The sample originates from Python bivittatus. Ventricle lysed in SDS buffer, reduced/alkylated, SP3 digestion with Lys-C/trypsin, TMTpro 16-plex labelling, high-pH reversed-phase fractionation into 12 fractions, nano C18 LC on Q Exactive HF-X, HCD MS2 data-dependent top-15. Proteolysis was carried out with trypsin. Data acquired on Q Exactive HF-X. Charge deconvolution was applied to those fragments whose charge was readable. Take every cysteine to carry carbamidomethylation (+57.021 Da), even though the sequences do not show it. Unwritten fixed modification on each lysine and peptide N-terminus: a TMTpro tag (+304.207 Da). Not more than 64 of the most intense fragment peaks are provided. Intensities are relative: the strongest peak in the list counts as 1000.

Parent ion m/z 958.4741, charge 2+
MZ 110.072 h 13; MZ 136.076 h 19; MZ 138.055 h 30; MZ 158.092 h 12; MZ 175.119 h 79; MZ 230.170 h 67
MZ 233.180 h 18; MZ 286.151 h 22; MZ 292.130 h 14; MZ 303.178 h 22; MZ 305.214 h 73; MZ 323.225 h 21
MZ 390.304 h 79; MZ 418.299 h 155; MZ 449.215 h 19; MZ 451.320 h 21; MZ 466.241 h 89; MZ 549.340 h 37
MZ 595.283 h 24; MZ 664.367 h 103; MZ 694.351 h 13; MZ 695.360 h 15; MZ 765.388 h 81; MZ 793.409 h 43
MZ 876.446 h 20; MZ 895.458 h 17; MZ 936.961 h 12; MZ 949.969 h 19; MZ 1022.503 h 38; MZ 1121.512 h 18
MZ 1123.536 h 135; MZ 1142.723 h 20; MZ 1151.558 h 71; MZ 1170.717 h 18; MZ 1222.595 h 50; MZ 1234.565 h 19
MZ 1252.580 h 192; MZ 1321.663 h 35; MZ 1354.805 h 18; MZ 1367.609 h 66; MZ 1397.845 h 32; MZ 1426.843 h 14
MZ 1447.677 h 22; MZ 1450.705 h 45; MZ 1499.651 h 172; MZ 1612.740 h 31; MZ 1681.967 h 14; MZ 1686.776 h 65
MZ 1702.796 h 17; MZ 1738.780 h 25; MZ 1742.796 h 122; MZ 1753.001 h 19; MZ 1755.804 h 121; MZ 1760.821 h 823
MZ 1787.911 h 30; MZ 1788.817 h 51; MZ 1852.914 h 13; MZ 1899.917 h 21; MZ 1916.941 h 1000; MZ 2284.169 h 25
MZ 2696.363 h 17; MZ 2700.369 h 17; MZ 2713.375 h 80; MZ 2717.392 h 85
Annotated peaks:
mz,ion
175.119,y1
303.178,y2
466.241,y3
595.283,y4
694.351,y5
765.388,y6
1123.536,y9
1252.580,y10
1367.609,y11
418.299,b1
549.340,b2
664.367,b3
793.409,b4
1151.558,b7
1222.595,b8
1321.663,b9
1450.705,b10
158.092,y1-NH3
286.151,y2-NH3
449.215,y3-NH3
1234.565,y10-H2O
876.446,b5-H2O
390.304,a1
949.969,prec-NH3^2
136.076,imm Y
305.214,intact tag
Peptide: IMDETQEAVEYQR (confidence 0.99)
Modifications: only the fixed ones
Chemical formula: C75[13C]7H131N19[15N]2O29S
Calculated monoisotopic mass: 1914.9318 Da
Precursor error: +1.0 ppm
Share of listed intensity explained: 32%
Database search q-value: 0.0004
From protein: Charged multivesicular body protein 6 (CHMP6, A0A9F3W1R6)
Residues: 105-117
Organism: Python bivittatus
Observed mass: 1914.934 Da
Stretches of unproven order: T5-E7